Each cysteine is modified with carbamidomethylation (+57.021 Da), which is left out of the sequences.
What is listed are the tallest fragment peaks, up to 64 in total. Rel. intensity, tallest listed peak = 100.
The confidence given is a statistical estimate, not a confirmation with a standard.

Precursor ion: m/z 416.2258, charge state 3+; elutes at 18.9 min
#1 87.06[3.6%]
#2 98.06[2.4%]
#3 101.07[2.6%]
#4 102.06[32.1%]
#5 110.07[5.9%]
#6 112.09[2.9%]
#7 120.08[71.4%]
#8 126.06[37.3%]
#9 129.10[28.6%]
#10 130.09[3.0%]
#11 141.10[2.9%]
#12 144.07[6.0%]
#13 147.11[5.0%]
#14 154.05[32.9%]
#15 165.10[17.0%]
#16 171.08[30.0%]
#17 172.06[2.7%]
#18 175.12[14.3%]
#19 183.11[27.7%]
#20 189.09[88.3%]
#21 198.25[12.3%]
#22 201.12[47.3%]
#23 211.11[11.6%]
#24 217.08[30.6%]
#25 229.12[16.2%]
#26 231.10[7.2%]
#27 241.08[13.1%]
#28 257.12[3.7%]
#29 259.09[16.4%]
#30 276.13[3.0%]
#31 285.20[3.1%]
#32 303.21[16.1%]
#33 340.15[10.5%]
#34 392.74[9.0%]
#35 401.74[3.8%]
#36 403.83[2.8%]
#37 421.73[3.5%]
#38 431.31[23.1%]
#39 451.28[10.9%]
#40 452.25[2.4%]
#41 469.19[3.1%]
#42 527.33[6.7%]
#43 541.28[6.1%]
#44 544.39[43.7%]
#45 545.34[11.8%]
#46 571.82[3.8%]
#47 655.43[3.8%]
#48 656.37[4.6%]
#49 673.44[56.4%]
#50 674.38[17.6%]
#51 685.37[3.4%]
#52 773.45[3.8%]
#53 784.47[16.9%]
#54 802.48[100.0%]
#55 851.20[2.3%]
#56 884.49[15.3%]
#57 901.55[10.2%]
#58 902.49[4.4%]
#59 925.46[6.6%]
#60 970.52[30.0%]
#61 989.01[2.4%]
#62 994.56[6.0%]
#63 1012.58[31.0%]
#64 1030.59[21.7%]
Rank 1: SEEVEELKRK (prob. 99%)
Modified residues: none
Elemental formula: C52H91N15O20
Calculated monoisotopic mass: 1245.6565 Da
Bond coverage: 8 of 9
Neutral mass: 1245.656 Da
Order not fixed by the main ion series: S1-E2
Fragment assignments:
#1 87.06[3.6%] <unassigned>
#2 98.06[2.4%] <unassigned>
#3 101.07[2.6%] <unassigned>
#4 102.06[32.1%] <Imm-E>
#5 110.07[5.9%] <unassigned>
#6 112.09[2.9%] <Imm-R-NH3>
#7 120.08[71.4%] <unassigned>
#8 126.06[37.3%] <unassigned>
#9 129.10[28.6%] <y1-H2O>
#10 130.09[3.0%] <y1-NH3>
#11 141.10[2.9%] <unassigned>
#12 144.07[6.0%] <unassigned>
#13 147.11[5.0%] <y1>
#14 154.05[32.9%] <unassigned>
#15 165.10[17.0%] <unassigned>
#16 171.08[30.0%] <unassigned>
#17 172.06[2.7%] <unassigned>
#18 175.12[14.3%] <unassigned>
#19 183.11[27.7%] <unassigned>
#20 189.09[88.3%] <a2>
#21 198.25[12.3%] <unassigned>
#22 201.12[47.3%] <int. EV-CO>
#23 211.11[11.6%] <int. EV-H2O>
#24 217.08[30.6%] <b2>
#25 229.12[16.2%] <int. EV>
#26 231.10[7.2%] <int. EE-CO>
#27 241.08[13.1%] <int. EE-H2O>
#28 257.12[3.7%] <unassigned>
#29 259.09[16.4%] <int. EE>
#30 276.13[3.0%] <unassigned>
#31 285.20[3.1%] <y2-H2O>
#32 303.21[16.1%] <y2>
#33 340.15[10.5%] <unassigned>
#34 392.74[9.0%] <y6-H2O 2+>
#35 401.74[3.8%] <y6 2+>
#36 403.83[2.8%] <unassigned>
#37 421.73[3.5%] <unassigned>
#38 431.31[23.1%] <y3>
#39 451.28[10.9%] <y7 2+>
#40 452.25[2.4%] <unassigned>
#41 469.19[3.1%] <unassigned>
#42 527.33[6.7%] <int. ELKR>
#43 541.28[6.1%] <unassigned>
#44 544.39[43.7%] <y4>
#45 545.34[11.8%] <unassigned>
#46 571.82[3.8%] <unassigned>
#47 655.43[3.8%] <y5-H2O>
#48 656.37[4.6%] <unassigned>
#49 673.44[56.4%] <y5>
#50 674.38[17.6%] <unassigned>
#51 685.37[3.4%] <unassigned>
#52 773.45[3.8%] <unassigned>
#53 784.47[16.9%] <y6-H2O>
#54 802.48[100.0%] <y6>
#55 851.20[2.3%] <unassigned>
#56 884.49[15.3%] <unassigned>
#57 901.55[10.2%] <y7>
#58 902.49[4.4%] <unassigned>
#59 925.46[6.6%] <unassigned>
#60 970.52[30.0%] <unassigned>
#61 989.01[2.4%] <unassigned>
#62 994.56[6.0%] <unassigned>
#63 1012.58[31.0%] <y8-H2O>
#64 1030.59[21.7%] <y8>

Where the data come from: Sample organism: Schistosoma mansoni. Sample conditions: material: esophageal fragment; time: adult, 45 days after mouse infection. For digestion, trypsin was used.